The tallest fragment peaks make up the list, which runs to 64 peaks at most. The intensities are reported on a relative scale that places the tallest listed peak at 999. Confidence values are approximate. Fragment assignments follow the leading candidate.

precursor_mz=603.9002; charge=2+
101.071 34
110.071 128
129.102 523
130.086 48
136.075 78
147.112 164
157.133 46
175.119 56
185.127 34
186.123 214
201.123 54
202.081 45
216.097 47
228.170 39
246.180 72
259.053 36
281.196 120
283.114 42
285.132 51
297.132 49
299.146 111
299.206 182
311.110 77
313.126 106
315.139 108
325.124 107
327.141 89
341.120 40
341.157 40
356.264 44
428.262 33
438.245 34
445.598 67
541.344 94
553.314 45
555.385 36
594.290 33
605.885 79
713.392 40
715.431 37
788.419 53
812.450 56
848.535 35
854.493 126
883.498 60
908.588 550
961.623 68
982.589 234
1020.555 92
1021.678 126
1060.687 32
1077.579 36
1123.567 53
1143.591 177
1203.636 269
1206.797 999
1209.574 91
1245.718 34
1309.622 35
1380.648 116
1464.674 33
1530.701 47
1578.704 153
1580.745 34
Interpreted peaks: prec = 1206.797, y8 = 908.588, y1-H2O = 129.102, b2 = 186.123, b3 = 299.206, y1 = 147.112, y9 = 1021.678, b3-H2O = 281.196, y2 = 246.180, b9 = 961.623, y1-NH3 = 130.086, y2-H2O = 228.170, y5 = 555.385, b8 = 848.535, imm. Q = 101.071, b10 = 1060.687
Match: GKLPKQPVIVK
Assignment confidence: confident
Mods: none
Chemical formula: C57H103N15O13
Theoretical neutral mass: 1205.7860 Da
Bond coverage: 6 of 10
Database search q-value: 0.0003
Measured neutral mass: 1205.786 Da
Residues the ladder does not order: G1-K2, P4-Q6, P7-V8

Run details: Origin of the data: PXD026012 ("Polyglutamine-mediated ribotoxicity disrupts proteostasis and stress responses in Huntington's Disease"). Species listed for the study: Homo sapiens and Mus musculus. Sample details: method: HCD, Orbitrap MS/MS peak list (MaxQuant). The proteins had been digested by trypsin. The peak lists were processed by MaxQuant, which moves fragments of known charge to their 1+ m/z.